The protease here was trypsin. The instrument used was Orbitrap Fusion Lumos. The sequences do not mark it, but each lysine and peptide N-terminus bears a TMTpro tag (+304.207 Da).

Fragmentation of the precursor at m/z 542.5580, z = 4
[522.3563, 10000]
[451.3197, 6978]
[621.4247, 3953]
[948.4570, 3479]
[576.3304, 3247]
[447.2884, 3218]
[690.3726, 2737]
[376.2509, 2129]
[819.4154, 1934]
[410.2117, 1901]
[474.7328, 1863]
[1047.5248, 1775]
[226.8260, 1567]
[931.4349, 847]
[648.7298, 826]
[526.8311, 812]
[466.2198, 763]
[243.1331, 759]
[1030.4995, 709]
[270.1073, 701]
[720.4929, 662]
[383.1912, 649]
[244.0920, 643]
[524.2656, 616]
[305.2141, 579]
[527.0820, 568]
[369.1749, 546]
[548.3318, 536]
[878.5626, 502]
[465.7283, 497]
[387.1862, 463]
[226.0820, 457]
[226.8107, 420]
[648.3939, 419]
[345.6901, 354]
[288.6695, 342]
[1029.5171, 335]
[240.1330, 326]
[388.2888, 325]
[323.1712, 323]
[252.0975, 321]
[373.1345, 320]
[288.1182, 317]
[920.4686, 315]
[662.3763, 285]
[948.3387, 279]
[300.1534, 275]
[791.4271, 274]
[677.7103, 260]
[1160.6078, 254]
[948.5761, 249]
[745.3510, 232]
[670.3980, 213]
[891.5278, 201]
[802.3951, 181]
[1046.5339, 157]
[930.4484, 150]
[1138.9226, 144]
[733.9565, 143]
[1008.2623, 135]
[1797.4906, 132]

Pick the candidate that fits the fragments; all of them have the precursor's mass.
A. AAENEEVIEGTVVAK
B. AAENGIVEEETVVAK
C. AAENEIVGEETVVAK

Pick A, AAENEEVIEGTVVAK. How many b and y ions does each candidate match? 13 for A, 8 for B and 9 for C.

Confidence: confident, 99%
Ion assignments:
EN-H2O internal	226.08
IE internal	243.13
EN internal	244.09
EGT-H2O internal	270.11
EGT internal	288.12
IEG internal	300.15
cleaved tag	305.21
ENE internal	373.13
b1	376.25
EGTV internal	387.19
b2	447.29
y1	451.32
y2	522.36
a3	548.33
b3	576.33
y3	621.42
a4	662.38
b4	690.37
y4	720.49
b5-NH3	802.40
b5	819.42
y6	878.56
a6	920.47
b6-H2O	930.45
b6-NH3	931.43
b6	948.46
b7-H2O	1029.52
b7-NH3	1030.50
b7	1047.52
b8	1160.61